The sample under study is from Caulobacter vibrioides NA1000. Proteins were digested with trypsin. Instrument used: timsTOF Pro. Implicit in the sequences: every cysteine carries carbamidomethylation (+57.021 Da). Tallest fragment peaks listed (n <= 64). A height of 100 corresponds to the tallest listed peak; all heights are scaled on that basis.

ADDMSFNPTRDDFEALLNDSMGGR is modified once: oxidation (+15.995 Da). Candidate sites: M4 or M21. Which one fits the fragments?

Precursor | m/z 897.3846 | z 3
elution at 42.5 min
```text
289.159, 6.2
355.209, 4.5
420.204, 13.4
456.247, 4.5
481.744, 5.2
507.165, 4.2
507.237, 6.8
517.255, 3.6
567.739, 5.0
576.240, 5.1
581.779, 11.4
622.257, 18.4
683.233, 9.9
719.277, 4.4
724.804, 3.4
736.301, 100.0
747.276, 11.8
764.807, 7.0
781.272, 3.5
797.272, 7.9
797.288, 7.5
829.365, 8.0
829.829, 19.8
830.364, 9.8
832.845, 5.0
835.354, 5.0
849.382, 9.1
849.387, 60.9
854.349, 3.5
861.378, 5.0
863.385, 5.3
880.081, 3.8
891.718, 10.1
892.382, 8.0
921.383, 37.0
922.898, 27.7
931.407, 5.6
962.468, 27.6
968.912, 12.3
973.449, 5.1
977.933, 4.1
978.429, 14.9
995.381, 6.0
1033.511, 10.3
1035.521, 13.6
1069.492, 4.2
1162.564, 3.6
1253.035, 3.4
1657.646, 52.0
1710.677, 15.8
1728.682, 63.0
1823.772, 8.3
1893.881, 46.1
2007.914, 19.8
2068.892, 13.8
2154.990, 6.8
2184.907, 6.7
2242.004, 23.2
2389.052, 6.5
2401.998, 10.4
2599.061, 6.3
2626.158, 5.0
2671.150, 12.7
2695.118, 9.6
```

M4 is the site: ADDM[+15.9949]SFNPTRDDFEALLNDSMGGR. y7 at 736.301, y8 at 849.387 and b15 at 1728.682 will fit M4 but will not fit M21.

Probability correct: 99%
Peak annotations: 289.159 -> y3, 355.209 -> int. PTR, 420.204 -> y4, 456.247 -> int. LLND, 481.744 -> y9^2, 507.237 -> y5, 517.255 -> y10^2, 567.739 -> b10-NH3^2, 576.240 -> b10^2, 581.779 -> y11^2, 622.257 -> y6, 683.233 -> b6, 719.277 -> y7-NH3, 736.301 -> y7, 764.807 -> b13^2, 797.272 -> b7, 849.387 -> y8, 891.718 -> parent-NH3^3, 921.383 -> b16^2, 962.468 -> y9, 968.912 -> b17-H2O^2, 977.933 -> b17^2, 995.381 -> b9, 1033.511 -> y10, 1069.492 -> y19-NH3^2, 1162.564 -> y11, 1657.646 -> b14, 1710.677 -> b15-H2O, 1728.682 -> b15, 1823.772 -> b16-H2O, 1893.881 -> y17, 2007.914 -> y18, 2068.892 -> b18, 2154.990 -> y19, 2242.004 -> y20, 2389.052 -> y21, 2401.998 -> b21